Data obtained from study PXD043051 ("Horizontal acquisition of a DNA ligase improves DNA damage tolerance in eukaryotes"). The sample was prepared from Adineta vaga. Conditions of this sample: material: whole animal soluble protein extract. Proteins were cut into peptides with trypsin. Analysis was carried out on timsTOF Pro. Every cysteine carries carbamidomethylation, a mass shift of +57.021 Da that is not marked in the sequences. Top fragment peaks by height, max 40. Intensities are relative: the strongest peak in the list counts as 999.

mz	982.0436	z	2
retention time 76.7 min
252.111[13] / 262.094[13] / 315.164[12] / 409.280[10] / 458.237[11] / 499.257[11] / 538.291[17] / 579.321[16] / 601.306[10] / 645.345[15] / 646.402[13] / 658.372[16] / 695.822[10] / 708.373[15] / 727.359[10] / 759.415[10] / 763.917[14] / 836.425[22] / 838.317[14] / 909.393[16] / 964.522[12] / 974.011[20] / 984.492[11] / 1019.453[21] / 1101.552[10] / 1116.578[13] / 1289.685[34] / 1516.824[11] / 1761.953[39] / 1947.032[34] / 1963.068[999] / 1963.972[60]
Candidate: SLFVNLPDKLQEIYQR
Confidence: 0.90
Mass error: +7.7 ppm | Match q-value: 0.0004 | Residues whose order the peaks leave open: S1-V4, N5-L6, P7-L10, I13-R16
Labelled peaks: {"579.321": "y4", "645.345": "y10(2+)", "708.373": "y5", "836.425": "y6", "1289.685": "y10", "1516.824": "y12", "1963.068": "p"}